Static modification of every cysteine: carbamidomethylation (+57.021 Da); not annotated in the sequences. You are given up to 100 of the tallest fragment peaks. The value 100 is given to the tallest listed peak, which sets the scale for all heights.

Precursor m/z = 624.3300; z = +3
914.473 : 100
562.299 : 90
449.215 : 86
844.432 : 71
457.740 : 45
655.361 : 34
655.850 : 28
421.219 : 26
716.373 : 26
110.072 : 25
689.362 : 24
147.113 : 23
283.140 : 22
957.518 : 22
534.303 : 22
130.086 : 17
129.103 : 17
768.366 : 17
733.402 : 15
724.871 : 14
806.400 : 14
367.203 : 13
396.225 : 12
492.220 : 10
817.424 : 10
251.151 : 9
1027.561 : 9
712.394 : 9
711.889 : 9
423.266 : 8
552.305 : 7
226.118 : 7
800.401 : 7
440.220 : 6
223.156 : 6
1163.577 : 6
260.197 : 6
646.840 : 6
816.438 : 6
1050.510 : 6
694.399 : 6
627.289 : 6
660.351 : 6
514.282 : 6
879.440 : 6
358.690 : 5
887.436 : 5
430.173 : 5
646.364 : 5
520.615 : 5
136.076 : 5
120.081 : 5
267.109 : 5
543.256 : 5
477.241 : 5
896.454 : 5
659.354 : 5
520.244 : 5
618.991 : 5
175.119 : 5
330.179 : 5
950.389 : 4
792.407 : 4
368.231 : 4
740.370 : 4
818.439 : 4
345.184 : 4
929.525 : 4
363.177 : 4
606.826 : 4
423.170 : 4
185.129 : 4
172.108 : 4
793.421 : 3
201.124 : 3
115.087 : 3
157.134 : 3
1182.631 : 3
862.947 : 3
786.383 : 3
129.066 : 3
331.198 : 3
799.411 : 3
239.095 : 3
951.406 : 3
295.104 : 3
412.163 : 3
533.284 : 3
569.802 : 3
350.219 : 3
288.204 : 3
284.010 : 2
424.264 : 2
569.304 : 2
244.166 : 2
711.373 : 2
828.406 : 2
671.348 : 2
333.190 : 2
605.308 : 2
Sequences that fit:
1) [Gln->pyro-Glu]-QTVHLPGQLPQHEYLK - 99%
PTMs: cyclisation to pyroglutamate on the N-terminus; Elemental formula: C86H131N23O24; Monoisotopic mass: 1869.9737 Da; Precursor mass error: -3.0 ppm; Share of listed intensity explained: 79%; Protein's organism: Homo sapiens; Order not fixed by the main ion series: Q1-V3
Annotated peaks: Imm-H (110.072), y1-18 (129.103), y1-17 (130.086), Imm-Y (136.076), y1 (147.113), int. TV (201.124), int. HL-28 (223.156), int. PQ (226.118), int. HL (251.151), y2 (260.197), int. HE (267.109), int. PGQ (283.140), b6^2 (330.179), y5^2 (345.184), int. VHL (350.219), b7^2 (358.690), int. PQH (363.177), int. LPGQ (396.225), int. HEY-18 (412.163), a4 (421.219), y3 (423.266), int. HEY (430.173), b4 (449.215), y7^2 (457.740), int. PQHE (492.220), y8^2 (514.282), y13^3 (520.615), a5 (534.303), int. HEYL (543.256), y4 (552.305), b5 (562.299), y9-18^2 (569.304), y9-17^2 (569.802), y10^2 (606.826), y11-17^2 (646.840), b6 (659.354), b12^2 (660.351), y5-18 (671.348), y5 (689.362), y12^2 (711.889), y12^2 isotope (712.394), b7 (716.373), b13^2 (724.871), int. PQHEYL (768.366), y6-18 (799.411), y6-17 (800.401), b14^2 (806.400), a8 (816.438), y6 (817.424), b8 (844.432), b15^2 (862.947), y7-18 (896.454), y7 (914.473), a9 (929.525), b9 (957.518), y8 (1027.561), b11 (1182.631)

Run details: Species of origin: Homo sapiens. Fragmentation was carried out by HCD.